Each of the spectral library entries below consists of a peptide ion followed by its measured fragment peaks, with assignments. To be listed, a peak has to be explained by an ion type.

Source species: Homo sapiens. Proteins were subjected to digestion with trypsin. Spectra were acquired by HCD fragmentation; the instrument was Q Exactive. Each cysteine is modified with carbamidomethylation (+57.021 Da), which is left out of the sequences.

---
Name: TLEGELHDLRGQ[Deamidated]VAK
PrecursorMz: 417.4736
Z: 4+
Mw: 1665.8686
mzs: [102.055,110.071,129.102,130.086,147.112,187.071,187.144,201.123,215.139,218.149,253.092,386.737,444.250,456.254,512.779,569.318,662.352,662.851,726.870,887.492]
intensities: [153,160,306,217,246,79,1000,36,163,84,92,361,72,37,287,114,84,118,32,32]
ann: ["imm E","imm H","y1-H2O","y1-NH3","y1","int EG","a2","y2-NH3","b2","y2","int HD","y7^2+","y8^2+","int LRGQ[Deamidated]","y9^2+","y10^2+","y12^2+","y12^2+ iso1","y13^2+","y8"]
Match probability: 0.90